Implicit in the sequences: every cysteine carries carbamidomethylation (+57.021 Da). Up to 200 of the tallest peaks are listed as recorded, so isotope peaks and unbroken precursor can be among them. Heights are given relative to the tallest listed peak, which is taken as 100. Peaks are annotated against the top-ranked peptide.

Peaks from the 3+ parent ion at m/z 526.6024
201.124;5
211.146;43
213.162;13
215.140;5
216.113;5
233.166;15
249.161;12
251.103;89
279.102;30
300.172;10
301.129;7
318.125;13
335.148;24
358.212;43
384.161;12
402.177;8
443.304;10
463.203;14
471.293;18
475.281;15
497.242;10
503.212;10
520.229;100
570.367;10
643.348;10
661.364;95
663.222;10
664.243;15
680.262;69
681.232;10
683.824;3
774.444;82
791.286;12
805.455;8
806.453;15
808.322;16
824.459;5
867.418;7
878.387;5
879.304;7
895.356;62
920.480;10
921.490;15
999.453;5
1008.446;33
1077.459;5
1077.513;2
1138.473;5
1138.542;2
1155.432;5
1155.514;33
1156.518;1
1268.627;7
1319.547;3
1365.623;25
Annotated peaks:
  335.148 y2 +CR
  463.203 y3 +Q
  520.229 y4 +G
  680.262 y5 +C
  808.322 y6 +Q
  895.356 y7 +S
  1008.446 y8 +I
  1155.514 y9 +F
  1365.623 y11 +PL
  213.162 b2 +VI
  570.367 b5 +PLF
  318.125 y2-NH3
  503.212 y4-NH3
  663.222 y5-NH3
  791.286 y6-NH3
  1138.473 y9-NH3
  201.124 int. IS
  211.146 int. IP
  358.212 int. PLF
  1156.518 y9 isotope
Proposed peptides:
1) VIPLFISQCGQCR | secure
Chemical formula: C68H112N20O19S2
Monoisotopic mass: 1576.7854 Da
Precursor mass error: -0.0 ppm
Matched intensity: 49%
Bond coverage: 9 of 12
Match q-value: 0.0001
Neutral mass: 1576.785 Da

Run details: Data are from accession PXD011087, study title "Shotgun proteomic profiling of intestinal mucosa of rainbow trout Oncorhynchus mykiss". Organism of origin: Oncorhynchus mykiss. The sample: material: posterior intestinal mucosa; treatment: mock exposure (sterile tryptic soya broth); time: 3 days post exposure; extract: FASP tryptic digest. The protease here was trypsin. Analysis was carried out on TripleTOF 5600.